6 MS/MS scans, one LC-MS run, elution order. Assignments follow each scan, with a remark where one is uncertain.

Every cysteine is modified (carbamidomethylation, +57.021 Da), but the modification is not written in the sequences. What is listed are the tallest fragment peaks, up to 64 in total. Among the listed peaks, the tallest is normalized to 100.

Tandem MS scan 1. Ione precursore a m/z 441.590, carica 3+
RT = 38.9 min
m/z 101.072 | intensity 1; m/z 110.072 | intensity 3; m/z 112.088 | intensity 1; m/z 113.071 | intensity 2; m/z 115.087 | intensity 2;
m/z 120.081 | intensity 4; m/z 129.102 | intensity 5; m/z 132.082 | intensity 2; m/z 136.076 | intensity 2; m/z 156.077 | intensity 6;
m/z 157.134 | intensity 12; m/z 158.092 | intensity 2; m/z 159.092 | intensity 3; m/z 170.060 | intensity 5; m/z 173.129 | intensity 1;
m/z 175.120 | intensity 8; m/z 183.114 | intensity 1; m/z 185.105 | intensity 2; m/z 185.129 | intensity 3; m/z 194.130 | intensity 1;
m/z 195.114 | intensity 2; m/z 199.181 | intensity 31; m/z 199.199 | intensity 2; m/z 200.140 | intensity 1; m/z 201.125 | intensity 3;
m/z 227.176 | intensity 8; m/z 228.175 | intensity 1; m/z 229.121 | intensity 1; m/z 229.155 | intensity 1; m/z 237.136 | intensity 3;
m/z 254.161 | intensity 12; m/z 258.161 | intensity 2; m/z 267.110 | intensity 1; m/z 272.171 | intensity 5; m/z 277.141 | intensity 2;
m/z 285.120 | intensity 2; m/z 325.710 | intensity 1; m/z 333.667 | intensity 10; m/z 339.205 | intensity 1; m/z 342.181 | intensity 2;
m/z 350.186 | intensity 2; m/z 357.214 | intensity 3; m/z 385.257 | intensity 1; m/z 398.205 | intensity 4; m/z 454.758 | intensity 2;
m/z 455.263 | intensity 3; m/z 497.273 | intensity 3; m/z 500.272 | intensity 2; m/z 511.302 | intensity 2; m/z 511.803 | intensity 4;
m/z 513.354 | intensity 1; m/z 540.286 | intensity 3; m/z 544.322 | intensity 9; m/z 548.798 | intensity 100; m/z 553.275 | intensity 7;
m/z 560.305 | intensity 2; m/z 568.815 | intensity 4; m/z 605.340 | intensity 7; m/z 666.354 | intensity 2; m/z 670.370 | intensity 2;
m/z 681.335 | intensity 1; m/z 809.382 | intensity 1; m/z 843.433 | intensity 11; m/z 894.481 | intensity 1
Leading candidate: ILPRPSDQQLR
ID confidence: probable
Ion assignments:
m/z 101.072 | intensity 1 | id Imm-Q; m/z 110.072 | intensity 3 | id unknown; m/z 112.088 | intensity 1 | id Imm-R-NH3; m/z 113.071 | intensity 2 | id unknown; m/z 115.087 | intensity 2 | id unknown;
m/z 120.081 | intensity 4 | id unknown; m/z 129.102 | intensity 5 | id unknown; m/z 132.082 | intensity 2 | id unknown; m/z 136.076 | intensity 2 | id unknown; m/z 156.077 | intensity 6 | id unknown;
m/z 157.134 | intensity 12 | id unknown; m/z 158.092 | intensity 2 | id y1-NH3; m/z 159.092 | intensity 3 | id unknown; m/z 170.060 | intensity 5 | id unknown; m/z 173.129 | intensity 1 | id unknown;
m/z 175.120 | intensity 8 | id y1; m/z 183.114 | intensity 1 | id unknown; m/z 185.105 | intensity 2 | id unknown; m/z 185.129 | intensity 3 | id unknown; m/z 194.130 | intensity 1 | id unknown;
m/z 195.114 | intensity 2 | id unknown; m/z 199.181 | intensity 31 | id a2; m/z 199.199 | intensity 2 | id unknown; m/z 200.140 | intensity 1 | id unknown; m/z 201.125 | intensity 3 | id unknown;
m/z 227.176 | intensity 8 | id b2; m/z 228.175 | intensity 1 | id unknown; m/z 229.121 | intensity 1 | id unknown; m/z 229.155 | intensity 1 | id unknown; m/z 237.136 | intensity 3 | id unknown;
m/z 254.161 | intensity 12 | id internal PR; m/z 258.161 | intensity 2 | id unknown; m/z 267.110 | intensity 1 | id unknown; m/z 272.171 | intensity 5 | id unknown; m/z 277.141 | intensity 2 | id unknown;
m/z 285.120 | intensity 2 | id unknown; m/z 325.710 | intensity 1 | id unknown; m/z 333.667 | intensity 10 | id unknown; m/z 339.205 | intensity 1 | id unknown; m/z 342.181 | intensity 2 | id unknown;
m/z 350.186 | intensity 2 | id unknown; m/z 357.214 | intensity 3 | id unknown; m/z 385.257 | intensity 1 | id unknown; m/z 398.205 | intensity 4 | id unknown; m/z 454.758 | intensity 2 | id unknown;
m/z 455.263 | intensity 3 | id unknown; m/z 497.273 | intensity 3 | id unknown; m/z 500.272 | intensity 2 | id y8++; m/z 511.302 | intensity 2 | id unknown; m/z 511.803 | intensity 4 | id unknown;
m/z 513.354 | intensity 1 | id unknown; m/z 540.286 | intensity 3 | id y9-NH3++; m/z 544.322 | intensity 9 | id y4; m/z 548.798 | intensity 100 | id y9++; m/z 553.275 | intensity 7 | id internal PRPSD;
m/z 560.305 | intensity 2 | id unknown; m/z 568.815 | intensity 4 | id unknown; m/z 605.340 | intensity 7 | id y10++; m/z 666.354 | intensity 2 | id unknown; m/z 670.370 | intensity 2 | id unknown;
m/z 681.335 | intensity 1 | id internal PRPSDQ; m/z 809.382 | intensity 1 | id unknown; m/z 843.433 | intensity 11 | id y7; m/z 894.481 | intensity 1 | id unknown

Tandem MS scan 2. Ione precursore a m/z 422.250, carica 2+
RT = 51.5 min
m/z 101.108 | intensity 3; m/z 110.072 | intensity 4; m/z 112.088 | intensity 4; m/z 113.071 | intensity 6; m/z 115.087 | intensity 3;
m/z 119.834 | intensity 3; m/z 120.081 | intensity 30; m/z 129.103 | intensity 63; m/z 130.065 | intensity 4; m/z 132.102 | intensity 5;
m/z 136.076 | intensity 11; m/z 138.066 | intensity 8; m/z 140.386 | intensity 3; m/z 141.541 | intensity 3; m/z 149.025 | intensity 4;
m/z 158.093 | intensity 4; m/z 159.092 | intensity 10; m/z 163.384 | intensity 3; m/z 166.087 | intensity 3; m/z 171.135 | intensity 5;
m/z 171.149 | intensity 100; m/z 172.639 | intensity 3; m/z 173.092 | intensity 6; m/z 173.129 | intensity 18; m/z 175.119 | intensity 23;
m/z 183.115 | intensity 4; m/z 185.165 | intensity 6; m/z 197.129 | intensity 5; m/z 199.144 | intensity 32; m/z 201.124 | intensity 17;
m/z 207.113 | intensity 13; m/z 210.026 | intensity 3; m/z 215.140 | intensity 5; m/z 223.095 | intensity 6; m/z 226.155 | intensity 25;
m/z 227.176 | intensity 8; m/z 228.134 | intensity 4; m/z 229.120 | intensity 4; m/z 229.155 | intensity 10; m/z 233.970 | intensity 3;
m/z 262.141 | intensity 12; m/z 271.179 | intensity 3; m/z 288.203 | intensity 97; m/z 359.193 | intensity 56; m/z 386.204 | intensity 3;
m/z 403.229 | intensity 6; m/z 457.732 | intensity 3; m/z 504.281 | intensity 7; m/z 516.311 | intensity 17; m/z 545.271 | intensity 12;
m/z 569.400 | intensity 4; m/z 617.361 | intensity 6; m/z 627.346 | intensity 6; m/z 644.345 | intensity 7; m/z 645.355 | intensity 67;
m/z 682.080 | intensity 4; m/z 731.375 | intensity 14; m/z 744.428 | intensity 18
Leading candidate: VVELDIR
ID confidence: uncertain
Other candidates: VVELDLR [uncertain]
These differ only by I and L, which have the same mass.
Ion assignments for the leading candidate:
m/z 101.108 | intensity 3 | id unknown; m/z 110.072 | intensity 4 | id unknown; m/z 112.088 | intensity 4 | id Imm-R-NH3; m/z 113.071 | intensity 6 | id unknown; m/z 115.087 | intensity 3 | id unknown;
m/z 119.834 | intensity 3 | id unknown; m/z 120.081 | intensity 30 | id unknown; m/z 129.103 | intensity 63 | id unknown; m/z 130.065 | intensity 4 | id unknown; m/z 132.102 | intensity 5 | id unknown;
m/z 136.076 | intensity 11 | id unknown; m/z 138.066 | intensity 8 | id unknown; m/z 140.386 | intensity 3 | id unknown; m/z 141.541 | intensity 3 | id unknown; m/z 149.025 | intensity 4 | id unknown;
m/z 158.093 | intensity 4 | id y1-NH3; m/z 159.092 | intensity 10 | id unknown; m/z 163.384 | intensity 3 | id unknown; m/z 166.087 | intensity 3 | id unknown; m/z 171.135 | intensity 5 | id unknown;
m/z 171.149 | intensity 100 | id a2; m/z 172.639 | intensity 3 | id unknown; m/z 173.092 | intensity 6 | id unknown; m/z 173.129 | intensity 18 | id unknown; m/z 175.119 | intensity 23 | id y1;
m/z 183.115 | intensity 4 | id unknown; m/z 185.165 | intensity 6 | id unknown; m/z 197.129 | intensity 5 | id unknown; m/z 199.144 | intensity 32 | id b2; m/z 201.124 | intensity 17 | id internal VE-CO;
m/z 207.113 | intensity 13 | id unknown; m/z 210.026 | intensity 3 | id unknown; m/z 215.140 | intensity 5 | id unknown; m/z 223.095 | intensity 6 | id unknown; m/z 226.155 | intensity 25 | id unknown;
m/z 227.176 | intensity 8 | id unknown; m/z 228.134 | intensity 4 | id unknown; m/z 229.120 | intensity 4 | id internal VE; m/z 229.155 | intensity 10 | id unknown; m/z 233.970 | intensity 3 | id unknown;
m/z 262.141 | intensity 12 | id unknown; m/z 271.179 | intensity 3 | id y2-NH3; m/z 288.203 | intensity 97 | id y2; m/z 359.193 | intensity 56 | id unknown; m/z 386.204 | intensity 3 | id y3-NH3;
m/z 403.229 | intensity 6 | id y3; m/z 457.732 | intensity 3 | id unknown; m/z 504.281 | intensity 7 | id unknown; m/z 516.311 | intensity 17 | id y4; m/z 545.271 | intensity 12 | id unknown;
m/z 569.400 | intensity 4 | id unknown; m/z 617.361 | intensity 6 | id unknown; m/z 627.346 | intensity 6 | id y5-H2O; m/z 644.345 | intensity 7 | id unknown; m/z 645.355 | intensity 67 | id y5;
m/z 682.080 | intensity 4 | id unknown; m/z 731.375 | intensity 14 | id unknown; m/z 744.428 | intensity 18 | id y6

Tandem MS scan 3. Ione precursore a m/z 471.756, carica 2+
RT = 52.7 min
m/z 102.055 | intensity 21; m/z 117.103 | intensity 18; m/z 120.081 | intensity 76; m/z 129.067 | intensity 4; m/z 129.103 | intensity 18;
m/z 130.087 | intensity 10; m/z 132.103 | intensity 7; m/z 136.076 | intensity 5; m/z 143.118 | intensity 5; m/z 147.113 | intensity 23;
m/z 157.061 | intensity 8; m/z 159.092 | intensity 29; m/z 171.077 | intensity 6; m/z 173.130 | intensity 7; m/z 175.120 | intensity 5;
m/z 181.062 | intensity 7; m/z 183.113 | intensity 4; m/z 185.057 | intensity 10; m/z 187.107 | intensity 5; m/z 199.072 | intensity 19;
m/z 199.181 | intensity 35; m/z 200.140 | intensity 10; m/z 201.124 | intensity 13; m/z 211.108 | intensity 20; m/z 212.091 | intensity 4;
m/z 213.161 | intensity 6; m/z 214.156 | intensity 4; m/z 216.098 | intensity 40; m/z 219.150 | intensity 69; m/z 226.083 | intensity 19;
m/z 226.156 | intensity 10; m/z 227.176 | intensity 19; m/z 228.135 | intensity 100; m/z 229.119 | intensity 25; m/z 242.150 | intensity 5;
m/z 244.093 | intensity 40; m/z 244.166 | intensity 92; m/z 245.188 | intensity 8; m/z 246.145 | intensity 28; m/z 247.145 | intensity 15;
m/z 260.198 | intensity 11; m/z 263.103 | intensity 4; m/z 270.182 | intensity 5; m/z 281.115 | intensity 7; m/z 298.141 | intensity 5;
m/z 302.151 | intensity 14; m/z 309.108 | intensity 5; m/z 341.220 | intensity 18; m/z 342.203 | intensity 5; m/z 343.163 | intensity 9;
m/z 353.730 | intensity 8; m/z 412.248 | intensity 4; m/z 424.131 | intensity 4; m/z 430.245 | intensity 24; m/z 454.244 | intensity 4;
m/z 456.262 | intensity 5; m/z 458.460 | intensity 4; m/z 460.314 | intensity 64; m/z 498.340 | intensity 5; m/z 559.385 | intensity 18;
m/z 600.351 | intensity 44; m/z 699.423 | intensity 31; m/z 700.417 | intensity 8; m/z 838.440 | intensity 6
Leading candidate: NEVGIWPK
ID confidence: favoured
Ion assignments:
m/z 102.055 | intensity 21 | id Imm-E; m/z 117.103 | intensity 18 | id unknown; m/z 120.081 | intensity 76 | id unknown; m/z 129.067 | intensity 4 | id unknown; m/z 129.103 | intensity 18 | id y1-H2O;
m/z 130.087 | intensity 10 | id y1-NH3; m/z 132.103 | intensity 7 | id unknown; m/z 136.076 | intensity 5 | id unknown; m/z 143.118 | intensity 5 | id unknown; m/z 147.113 | intensity 23 | id y1;
m/z 157.061 | intensity 8 | id unknown; m/z 159.092 | intensity 29 | id Imm-W; m/z 171.077 | intensity 6 | id unknown; m/z 173.130 | intensity 7 | id unknown; m/z 175.120 | intensity 5 | id unknown;
m/z 181.062 | intensity 7 | id unknown; m/z 183.113 | intensity 4 | id unknown; m/z 185.057 | intensity 10 | id unknown; m/z 187.107 | intensity 5 | id unknown; m/z 199.072 | intensity 19 | id unknown;
m/z 199.181 | intensity 35 | id unknown; m/z 200.140 | intensity 10 | id unknown; m/z 201.124 | intensity 13 | id unknown; m/z 211.108 | intensity 20 | id unknown; m/z 212.091 | intensity 4 | id unknown;
m/z 213.161 | intensity 6 | id unknown; m/z 214.156 | intensity 4 | id unknown; m/z 216.098 | intensity 40 | id a2; m/z 219.150 | intensity 69 | id unknown; m/z 226.083 | intensity 19 | id b2-H2O;
m/z 226.156 | intensity 10 | id y2-H2O; m/z 227.176 | intensity 19 | id unknown; m/z 228.135 | intensity 100 | id unknown; m/z 229.119 | intensity 25 | id unknown; m/z 242.150 | intensity 5 | id unknown;
m/z 244.093 | intensity 40 | id b2; m/z 244.166 | intensity 92 | id y2; m/z 245.188 | intensity 8 | id unknown; m/z 246.145 | intensity 28 | id unknown; m/z 247.145 | intensity 15 | id unknown;
m/z 260.198 | intensity 11 | id unknown; m/z 263.103 | intensity 4 | id unknown; m/z 270.182 | intensity 5 | id internal VGI; m/z 281.115 | intensity 7 | id unknown; m/z 298.141 | intensity 5 | id unknown;
m/z 302.151 | intensity 14 | id unknown; m/z 309.108 | intensity 5 | id unknown; m/z 341.220 | intensity 18 | id unknown; m/z 342.203 | intensity 5 | id unknown; m/z 343.163 | intensity 9 | id b3;
m/z 353.730 | intensity 8 | id unknown; m/z 412.248 | intensity 4 | id unknown; m/z 424.131 | intensity 4 | id unknown; m/z 430.245 | intensity 24 | id y3; m/z 454.244 | intensity 4 | id internal GIWP;
m/z 456.262 | intensity 5 | id internal VGIW; m/z 458.460 | intensity 4 | id unknown; m/z 460.314 | intensity 64 | id unknown; m/z 498.340 | intensity 5 | id unknown; m/z 559.385 | intensity 18 | id unknown;
m/z 600.351 | intensity 44 | id y5; m/z 699.423 | intensity 31 | id y6; m/z 700.417 | intensity 8 | id unknown; m/z 838.440 | intensity 6 | id unknown

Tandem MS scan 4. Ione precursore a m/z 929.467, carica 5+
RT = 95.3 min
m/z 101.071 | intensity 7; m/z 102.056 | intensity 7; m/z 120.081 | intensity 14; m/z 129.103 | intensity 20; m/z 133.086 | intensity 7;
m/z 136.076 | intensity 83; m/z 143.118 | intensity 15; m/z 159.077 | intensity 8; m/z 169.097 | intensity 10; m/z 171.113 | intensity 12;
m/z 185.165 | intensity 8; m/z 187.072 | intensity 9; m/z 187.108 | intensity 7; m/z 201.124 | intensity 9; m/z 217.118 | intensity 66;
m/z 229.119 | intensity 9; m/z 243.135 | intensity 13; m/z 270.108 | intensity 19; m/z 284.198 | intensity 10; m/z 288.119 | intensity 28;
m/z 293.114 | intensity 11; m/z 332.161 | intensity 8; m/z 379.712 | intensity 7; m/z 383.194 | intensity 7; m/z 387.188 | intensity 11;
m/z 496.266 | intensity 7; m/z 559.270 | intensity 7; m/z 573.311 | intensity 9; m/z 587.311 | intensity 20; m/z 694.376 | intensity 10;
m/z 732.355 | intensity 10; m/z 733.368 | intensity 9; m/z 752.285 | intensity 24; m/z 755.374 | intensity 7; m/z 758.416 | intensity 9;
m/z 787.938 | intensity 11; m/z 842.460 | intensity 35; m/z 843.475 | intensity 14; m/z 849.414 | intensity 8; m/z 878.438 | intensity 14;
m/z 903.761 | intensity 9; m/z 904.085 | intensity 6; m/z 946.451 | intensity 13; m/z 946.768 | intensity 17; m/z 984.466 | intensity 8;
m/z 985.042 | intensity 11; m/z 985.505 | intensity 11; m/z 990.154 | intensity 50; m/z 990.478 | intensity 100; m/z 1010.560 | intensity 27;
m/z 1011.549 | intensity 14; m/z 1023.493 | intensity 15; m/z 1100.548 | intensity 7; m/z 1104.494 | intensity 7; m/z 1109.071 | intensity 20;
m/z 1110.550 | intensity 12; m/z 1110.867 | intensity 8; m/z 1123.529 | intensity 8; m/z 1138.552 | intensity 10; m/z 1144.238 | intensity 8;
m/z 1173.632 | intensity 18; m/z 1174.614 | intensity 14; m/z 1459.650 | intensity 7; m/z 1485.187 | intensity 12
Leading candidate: no confident match

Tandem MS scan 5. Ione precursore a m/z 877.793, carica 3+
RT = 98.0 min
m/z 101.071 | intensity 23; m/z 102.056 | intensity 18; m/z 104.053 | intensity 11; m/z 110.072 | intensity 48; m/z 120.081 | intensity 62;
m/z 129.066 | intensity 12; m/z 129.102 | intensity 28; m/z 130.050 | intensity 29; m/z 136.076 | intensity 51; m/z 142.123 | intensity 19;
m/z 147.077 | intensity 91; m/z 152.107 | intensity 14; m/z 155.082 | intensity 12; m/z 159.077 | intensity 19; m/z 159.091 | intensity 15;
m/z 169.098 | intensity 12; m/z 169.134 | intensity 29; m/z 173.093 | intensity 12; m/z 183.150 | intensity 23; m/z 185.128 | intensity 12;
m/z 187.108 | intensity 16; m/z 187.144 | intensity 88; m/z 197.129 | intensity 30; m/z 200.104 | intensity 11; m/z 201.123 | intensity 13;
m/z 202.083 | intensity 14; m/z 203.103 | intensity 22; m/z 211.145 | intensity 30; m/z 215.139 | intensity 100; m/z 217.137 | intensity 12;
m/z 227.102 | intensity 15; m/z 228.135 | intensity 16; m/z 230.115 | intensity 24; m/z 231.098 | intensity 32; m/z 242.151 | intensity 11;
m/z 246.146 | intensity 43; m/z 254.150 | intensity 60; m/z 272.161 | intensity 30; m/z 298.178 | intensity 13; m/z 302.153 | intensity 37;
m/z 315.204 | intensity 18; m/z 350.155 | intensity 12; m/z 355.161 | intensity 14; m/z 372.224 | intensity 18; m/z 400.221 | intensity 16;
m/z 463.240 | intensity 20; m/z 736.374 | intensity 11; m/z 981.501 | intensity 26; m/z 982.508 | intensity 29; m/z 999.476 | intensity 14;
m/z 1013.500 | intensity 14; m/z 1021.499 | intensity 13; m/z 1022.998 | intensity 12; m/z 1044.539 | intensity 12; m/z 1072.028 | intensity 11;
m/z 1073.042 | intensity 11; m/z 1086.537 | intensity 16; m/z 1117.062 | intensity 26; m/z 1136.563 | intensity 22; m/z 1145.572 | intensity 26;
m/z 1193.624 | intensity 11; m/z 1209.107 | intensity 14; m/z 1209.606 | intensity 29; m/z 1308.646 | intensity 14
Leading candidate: unidentified

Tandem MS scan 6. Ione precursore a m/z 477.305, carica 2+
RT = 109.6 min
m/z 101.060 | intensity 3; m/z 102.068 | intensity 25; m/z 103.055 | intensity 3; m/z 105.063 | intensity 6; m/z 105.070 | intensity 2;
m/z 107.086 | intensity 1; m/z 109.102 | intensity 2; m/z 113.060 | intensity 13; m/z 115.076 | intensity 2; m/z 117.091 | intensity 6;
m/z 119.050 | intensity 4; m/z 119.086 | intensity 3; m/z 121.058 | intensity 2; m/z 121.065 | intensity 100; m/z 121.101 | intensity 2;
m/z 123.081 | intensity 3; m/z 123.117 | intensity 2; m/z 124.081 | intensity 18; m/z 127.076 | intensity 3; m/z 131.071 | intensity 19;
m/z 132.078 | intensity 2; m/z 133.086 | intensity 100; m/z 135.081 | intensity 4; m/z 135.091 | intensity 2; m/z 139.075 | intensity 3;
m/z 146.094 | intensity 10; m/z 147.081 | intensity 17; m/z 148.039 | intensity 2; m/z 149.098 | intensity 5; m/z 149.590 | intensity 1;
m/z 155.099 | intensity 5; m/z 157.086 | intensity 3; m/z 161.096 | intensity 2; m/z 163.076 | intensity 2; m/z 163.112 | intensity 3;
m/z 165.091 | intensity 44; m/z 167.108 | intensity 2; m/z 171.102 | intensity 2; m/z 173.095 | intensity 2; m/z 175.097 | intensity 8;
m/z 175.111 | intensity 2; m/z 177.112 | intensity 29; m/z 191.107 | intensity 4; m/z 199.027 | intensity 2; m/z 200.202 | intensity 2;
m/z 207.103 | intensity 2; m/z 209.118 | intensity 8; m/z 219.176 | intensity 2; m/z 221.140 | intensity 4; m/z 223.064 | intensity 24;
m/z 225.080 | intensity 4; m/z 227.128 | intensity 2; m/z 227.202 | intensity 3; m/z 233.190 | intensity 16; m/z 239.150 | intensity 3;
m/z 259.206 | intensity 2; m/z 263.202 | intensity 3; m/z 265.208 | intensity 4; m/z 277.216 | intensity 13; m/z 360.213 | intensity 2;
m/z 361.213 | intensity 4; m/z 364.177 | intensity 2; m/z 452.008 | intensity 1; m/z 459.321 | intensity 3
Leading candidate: unknown

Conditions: Organism(s): Marchantia polymorpha. Digested with trypsin. The measurements used Q Exactive as the mass spectrometer and HCD for fragmentation.